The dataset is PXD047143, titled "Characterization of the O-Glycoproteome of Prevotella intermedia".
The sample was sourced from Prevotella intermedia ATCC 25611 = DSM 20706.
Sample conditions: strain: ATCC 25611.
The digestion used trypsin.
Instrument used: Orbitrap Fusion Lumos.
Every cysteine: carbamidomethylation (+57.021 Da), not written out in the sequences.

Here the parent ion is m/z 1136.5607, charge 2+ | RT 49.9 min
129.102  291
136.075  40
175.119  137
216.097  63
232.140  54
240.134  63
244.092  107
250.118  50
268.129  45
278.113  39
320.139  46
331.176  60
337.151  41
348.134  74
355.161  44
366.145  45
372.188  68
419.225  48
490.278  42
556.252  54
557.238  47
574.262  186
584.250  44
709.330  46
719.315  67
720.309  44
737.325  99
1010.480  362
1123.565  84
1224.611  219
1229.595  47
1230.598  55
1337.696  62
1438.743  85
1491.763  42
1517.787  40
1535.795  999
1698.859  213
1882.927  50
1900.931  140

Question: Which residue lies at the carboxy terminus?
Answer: Arginine, written R.

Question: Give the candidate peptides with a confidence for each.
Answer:
- NEKW[Oxidation]YPTITIPVMVYMDR | fairly high

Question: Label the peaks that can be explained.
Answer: [(136.075, "imm Y"), (175.119, "y1"), (216.097, "a2"), (244.092, "b2"), (331.176, "int(KW[Oxidation])"), (355.161, "b3-NH3"), (366.145, "int(W[Oxidation]Y)"), (372.188, "b3"), (556.252, "b4-H2O"), (557.238, "b4-NH3"), (574.262, "b4"), (584.250, "y4"), (709.330, "a5"), (719.315, "b5-H2O"), (737.325, "b5"), (1010.480, "y8"), (1123.565, "y9"), (1224.611, "y10"), (1337.696, "y11"), (1438.743, "y12"), (1517.787, "y13-H2O"), (1535.795, "y13"), (1698.859, "y14"), (1882.927, "y15-H2O"), (1900.931, "y15")]

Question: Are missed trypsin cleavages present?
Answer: 1 in total, after K3.

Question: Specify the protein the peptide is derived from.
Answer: Lipoprotein (CLI71_01765, A0A2A6EI64), residues 262 to 279; the same sequence is also encoded elsewhere (other genes: 11).